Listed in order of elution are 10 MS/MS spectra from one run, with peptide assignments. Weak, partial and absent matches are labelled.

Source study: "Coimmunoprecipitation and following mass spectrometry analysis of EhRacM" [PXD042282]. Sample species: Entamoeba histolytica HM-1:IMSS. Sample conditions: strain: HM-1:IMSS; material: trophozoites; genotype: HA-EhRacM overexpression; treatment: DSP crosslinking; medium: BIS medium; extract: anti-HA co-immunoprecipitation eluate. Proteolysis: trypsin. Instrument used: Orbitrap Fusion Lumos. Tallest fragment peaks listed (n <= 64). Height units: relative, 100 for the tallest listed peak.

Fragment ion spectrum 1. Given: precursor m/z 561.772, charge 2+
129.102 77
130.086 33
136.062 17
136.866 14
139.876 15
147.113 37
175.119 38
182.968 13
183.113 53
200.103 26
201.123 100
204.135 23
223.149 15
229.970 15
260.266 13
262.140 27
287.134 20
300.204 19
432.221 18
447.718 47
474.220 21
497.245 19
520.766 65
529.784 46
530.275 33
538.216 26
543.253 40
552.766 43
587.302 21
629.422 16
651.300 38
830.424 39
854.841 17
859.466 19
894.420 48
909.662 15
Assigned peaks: 147.11 y1 +K | 262.14 y2 +D | 538.22 y4 +M(+15.99)E | 651.30 y5 +L | 894.42 y7 +DK | 447.72 y7²⁺ | 497.25 y8²⁺ +V | 129.10 y1-H2O | 130.09 y1-NH3 | 474.22 y4-CH4SO | 587.30 y5-CH4SO | 830.42 y7-CH4SO | 201.12 a2 | 552.77 prec-H2O²⁺
Proposed sequence: EVDKLM(+15.99)EDK (prob. 95%)
Calculated monoisotopic mass: 1121.5274 Da; Intensity explained: 51%; Neutral mass: 1121.529 Da; Order not shown by the fragments: D3-K4, M6-E7

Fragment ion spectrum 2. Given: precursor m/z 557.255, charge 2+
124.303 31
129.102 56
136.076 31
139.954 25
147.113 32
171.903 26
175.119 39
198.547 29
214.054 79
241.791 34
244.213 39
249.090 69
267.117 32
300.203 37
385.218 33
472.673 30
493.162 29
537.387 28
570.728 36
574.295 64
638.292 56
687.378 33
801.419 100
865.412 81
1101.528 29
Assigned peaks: 175.12 y1 +R | 638.29 y6 | 865.41 y8 +NL | 249.09 b2 +TM(+15.99) | 574.30 y6-CH4SO | 687.38 y7-CH4SO | 801.42 y8-CH4SO
Proposed sequence: TM(+15.99)NLTM(+15.99)AGSR (prob. 45%) / something unlisted (prob. 55%)
Neutral mass: 1112.495 Da

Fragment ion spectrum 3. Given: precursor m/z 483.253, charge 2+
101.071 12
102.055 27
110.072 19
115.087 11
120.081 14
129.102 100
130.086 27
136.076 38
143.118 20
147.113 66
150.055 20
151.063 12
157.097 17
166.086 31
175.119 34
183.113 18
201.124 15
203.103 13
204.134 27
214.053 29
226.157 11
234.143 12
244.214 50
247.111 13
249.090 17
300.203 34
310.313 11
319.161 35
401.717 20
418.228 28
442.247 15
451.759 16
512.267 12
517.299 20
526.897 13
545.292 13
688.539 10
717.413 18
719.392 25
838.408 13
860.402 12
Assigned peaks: 147.11 y1 +K | 717.41 y6 | 249.09 b2 +TM(+15.99) | 129.10 y1-H2O | 130.09 y1-NH3 | 102.06 Imm-E
Proposed sequence: TM(+15.99)LNELTK (prob. 30%) / something unlisted (prob. 70%)
Neutral mass: 964.491 Da

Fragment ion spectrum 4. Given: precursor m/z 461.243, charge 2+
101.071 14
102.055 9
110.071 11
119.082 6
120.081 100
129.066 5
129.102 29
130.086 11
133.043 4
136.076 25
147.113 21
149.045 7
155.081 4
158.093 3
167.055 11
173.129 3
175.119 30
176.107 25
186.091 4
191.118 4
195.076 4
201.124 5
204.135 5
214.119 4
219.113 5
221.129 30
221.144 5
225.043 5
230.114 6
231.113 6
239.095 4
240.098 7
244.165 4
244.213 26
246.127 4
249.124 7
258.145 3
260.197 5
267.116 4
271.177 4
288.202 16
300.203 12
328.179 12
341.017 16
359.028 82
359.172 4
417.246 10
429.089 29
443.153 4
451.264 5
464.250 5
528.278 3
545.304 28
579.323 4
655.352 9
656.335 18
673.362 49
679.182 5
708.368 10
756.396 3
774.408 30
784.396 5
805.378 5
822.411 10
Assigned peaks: 175.12 y1 +R | 288.20 y2 +L | 417.25 y3 +E | 545.30 y4 +Q | 673.36 y5 +Q | 774.41 y6 +T | 249.12 b2 +FT | 158.09 y1-NH3 | 271.18 y2-NH3 | 528.28 y4-NH3 | 655.35 y5-H2O | 656.34 y5-NH3 | 328.18 y5-H2O²⁺ | 756.40 y6-H2O | 231.11 b2-H2O | 359.17 b3-H2O | 221.13 a2 | 230.11 TQ internal | 101.07 Imm-Q | 102.06 Imm-E | 120.08 Imm-F
Proposed sequence: FTQQELR (prob. 98%)
Calculated monoisotopic mass: 920.4716 Da; Intensity explained: 47%; Neutral mass: 920.471 Da; Order not shown by the fragments: none

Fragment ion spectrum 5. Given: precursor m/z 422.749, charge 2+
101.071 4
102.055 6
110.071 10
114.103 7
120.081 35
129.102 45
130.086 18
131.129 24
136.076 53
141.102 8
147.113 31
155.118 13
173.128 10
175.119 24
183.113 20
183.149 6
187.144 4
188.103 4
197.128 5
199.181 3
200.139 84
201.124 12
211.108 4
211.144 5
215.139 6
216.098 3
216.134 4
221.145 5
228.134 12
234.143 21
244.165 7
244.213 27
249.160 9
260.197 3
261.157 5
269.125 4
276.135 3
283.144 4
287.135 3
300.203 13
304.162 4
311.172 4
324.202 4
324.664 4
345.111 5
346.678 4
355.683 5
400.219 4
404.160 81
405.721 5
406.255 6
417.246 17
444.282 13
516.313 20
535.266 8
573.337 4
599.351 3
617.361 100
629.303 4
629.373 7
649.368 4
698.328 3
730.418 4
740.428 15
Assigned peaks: 175.12 y1 +R | 304.16 y2 +E | 417.25 y3 +I | 516.31 y4 +V | 617.36 y5 +T | 228.13 b2 +NI | 287.14 y2-NH3 | 400.22 y3-NH3 | 599.35 y5-H2O | 211.11 b2-NH3 | 311.17 b3-H2O | 200.14 a2 | 102.06 Imm-E
Proposed sequence: NITVIER (prob. 90%)
Calculated monoisotopic mass: 843.4814 Da; Intensity explained: 32%; Neutral mass: 843.483 Da; Order not shown by the fragments: N1-I2

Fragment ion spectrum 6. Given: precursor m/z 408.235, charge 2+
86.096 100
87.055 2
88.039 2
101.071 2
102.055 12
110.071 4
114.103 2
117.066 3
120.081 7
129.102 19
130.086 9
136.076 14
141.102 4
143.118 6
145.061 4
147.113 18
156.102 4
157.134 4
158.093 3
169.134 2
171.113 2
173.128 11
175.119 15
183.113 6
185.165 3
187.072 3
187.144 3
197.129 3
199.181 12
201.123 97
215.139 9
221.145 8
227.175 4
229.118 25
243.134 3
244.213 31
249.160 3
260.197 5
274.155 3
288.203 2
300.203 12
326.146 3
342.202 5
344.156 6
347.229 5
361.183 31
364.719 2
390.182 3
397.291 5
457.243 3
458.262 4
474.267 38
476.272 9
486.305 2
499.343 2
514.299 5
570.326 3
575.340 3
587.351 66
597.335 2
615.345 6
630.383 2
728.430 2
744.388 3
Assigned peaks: 175.12 y1 +R | 361.18 y3 +GE | 474.27 y4 +I | 587.35 y5 +L | 229.12 b2 +DI | 342.20 b3 +L | 158.09 y1-NH3 | 344.16 y3-NH3 | 457.24 y4-NH3 | 570.33 y5-NH3 | 88.04 a1 | 201.12 a2 | 143.12 IG-CO internal | 171.11 IG internal | 187.07 GE internal | 199.18 IL-CO internal | 227.18 IL internal | 86.10 Imm-L/I | 102.06 Imm-E
Proposed sequence: DILIGER (prob. 30%) / something unlisted (prob. 70%)
Neutral mass: 814.455 Da

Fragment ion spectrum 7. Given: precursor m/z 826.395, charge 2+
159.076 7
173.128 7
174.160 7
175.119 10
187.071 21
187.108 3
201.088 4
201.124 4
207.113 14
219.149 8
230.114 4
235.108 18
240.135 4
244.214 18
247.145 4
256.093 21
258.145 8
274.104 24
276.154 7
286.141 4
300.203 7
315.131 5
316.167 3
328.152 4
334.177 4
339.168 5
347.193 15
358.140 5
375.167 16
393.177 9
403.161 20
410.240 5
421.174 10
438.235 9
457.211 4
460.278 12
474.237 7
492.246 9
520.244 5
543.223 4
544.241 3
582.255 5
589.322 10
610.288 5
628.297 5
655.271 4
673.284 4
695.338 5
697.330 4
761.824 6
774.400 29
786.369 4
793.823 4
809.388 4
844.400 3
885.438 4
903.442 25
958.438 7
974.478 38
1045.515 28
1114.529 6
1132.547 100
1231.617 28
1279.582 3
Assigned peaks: no assignments
Proposed sequence: not identified
Neutral mass: 1650.775 Da

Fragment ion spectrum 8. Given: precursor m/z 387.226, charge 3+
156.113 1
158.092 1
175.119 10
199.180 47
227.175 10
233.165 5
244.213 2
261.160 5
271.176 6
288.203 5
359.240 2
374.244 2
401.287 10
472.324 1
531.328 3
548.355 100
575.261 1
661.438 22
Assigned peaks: 175.12 y1 +R | 288.20 y2 +L | 401.29 y3 +I | 661.44 y5 +FI | 158.09 y1-NH3 | 271.18 y2-NH3 | 374.24 FII internal
Proposed sequence: HTLM(+15.99)FIILR (prob. 70%) / HTLM(+15.99)IFILR (prob. 10%) / something unlisted (prob. 20%)
Neutral mass: 1158.656 Da

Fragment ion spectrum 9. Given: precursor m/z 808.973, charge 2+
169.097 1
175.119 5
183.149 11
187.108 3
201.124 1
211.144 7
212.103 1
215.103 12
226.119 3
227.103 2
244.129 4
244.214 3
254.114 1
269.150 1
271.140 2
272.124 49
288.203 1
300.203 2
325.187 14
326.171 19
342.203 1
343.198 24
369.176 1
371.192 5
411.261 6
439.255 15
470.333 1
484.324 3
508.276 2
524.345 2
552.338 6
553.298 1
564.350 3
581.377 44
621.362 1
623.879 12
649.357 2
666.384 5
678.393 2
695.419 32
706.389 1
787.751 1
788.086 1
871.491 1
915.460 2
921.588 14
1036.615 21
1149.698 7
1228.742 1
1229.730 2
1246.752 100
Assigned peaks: no assignments
Proposed sequence: no confident match
Neutral mass: 1615.931 Da

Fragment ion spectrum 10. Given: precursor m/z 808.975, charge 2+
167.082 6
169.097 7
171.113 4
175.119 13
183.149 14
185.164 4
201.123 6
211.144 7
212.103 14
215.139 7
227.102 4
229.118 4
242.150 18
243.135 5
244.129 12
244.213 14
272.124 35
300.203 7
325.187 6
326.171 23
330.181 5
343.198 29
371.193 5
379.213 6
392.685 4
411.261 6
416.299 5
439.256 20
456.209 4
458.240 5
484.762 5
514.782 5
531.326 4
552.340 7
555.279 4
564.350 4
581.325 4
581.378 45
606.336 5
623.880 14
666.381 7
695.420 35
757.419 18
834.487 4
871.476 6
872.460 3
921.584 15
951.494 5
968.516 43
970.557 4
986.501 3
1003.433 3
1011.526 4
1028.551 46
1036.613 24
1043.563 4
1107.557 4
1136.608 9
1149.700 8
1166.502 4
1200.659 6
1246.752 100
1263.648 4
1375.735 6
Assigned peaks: 175.12 y1 +R | 581.38 y5 | 695.42 y6 +N | 921.58 y8 +LI | 1036.61 y9 +D | 1149.70 y10 +L | 1246.75 y11 +P | 623.88 y11²⁺ | 564.35 y5-NH3 | 325.19 INP internal | 326.17 PLD internal | 439.26 PLDL internal | 552.34 PLDLI internal | 666.38 PLDLIN internal
Proposed sequence: VNGVPLDLINPPVLR picked at isotope +1 (prob. 85%) / something unlisted (prob. 15%)
Calculated monoisotopic mass: 1614.9457 Da; Intensity explained: 42%; Neutral mass: 1615.935 Da (M+1 peak); Order not shown by the fragments: V1-V4, P11-L14